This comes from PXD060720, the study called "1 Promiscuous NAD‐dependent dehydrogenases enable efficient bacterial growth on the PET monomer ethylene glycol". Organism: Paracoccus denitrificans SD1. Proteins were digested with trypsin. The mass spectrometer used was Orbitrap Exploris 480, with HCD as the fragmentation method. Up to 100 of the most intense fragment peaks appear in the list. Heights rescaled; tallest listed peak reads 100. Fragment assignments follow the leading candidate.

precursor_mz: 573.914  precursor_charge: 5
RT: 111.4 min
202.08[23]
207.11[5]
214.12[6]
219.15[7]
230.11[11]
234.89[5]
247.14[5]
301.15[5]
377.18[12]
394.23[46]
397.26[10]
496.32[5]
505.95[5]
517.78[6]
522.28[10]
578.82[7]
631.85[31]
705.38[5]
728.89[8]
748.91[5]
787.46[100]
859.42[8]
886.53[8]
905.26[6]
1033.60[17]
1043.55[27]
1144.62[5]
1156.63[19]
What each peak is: b(2) = 202.08, internal-VN = 214.12, internal-FV-28 = 219.15, internal-TQ = 230.11, internal-FV = 247.14, internal-VNS = 301.15, internal-FTQ = 377.18, y(7)^2 = 394.23, y(3) = 397.26, y(4) = 496.32, b(10)^2 = 522.28, b(11)^2 = 578.82, y(11)^2 = 631.85, y(12)^2 = 705.38, b(14)^2 = 728.89, y(13)^2 = 748.91, y(7) = 787.46, b(8) = 859.42, y(8) = 886.53, y(9) = 1033.60, b(10) = 1043.55, y(10)-17 = 1144.62, b(11) = 1156.63
Sequences that fit:
  NSDFGKPIIAIVNSFTQFVPGHVHLK [0.90]
Mods: none
Elemental formula: C134H205N35O35
Theoretical neutral mass: 2864.5337 Da
Matched intensity: 94%
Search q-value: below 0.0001
Protein: Dihydroxy-acid dehydratase (ilvD, A1B673)
Residues: 29-54
Species: Paracoccus denitrificans
Observed mass: 2864.534 Da
Residues whose order the peaks leave open: N1-S2, D3-I8, I9-A10, V12-N13, T16-Q17, P20-H22, H24-K26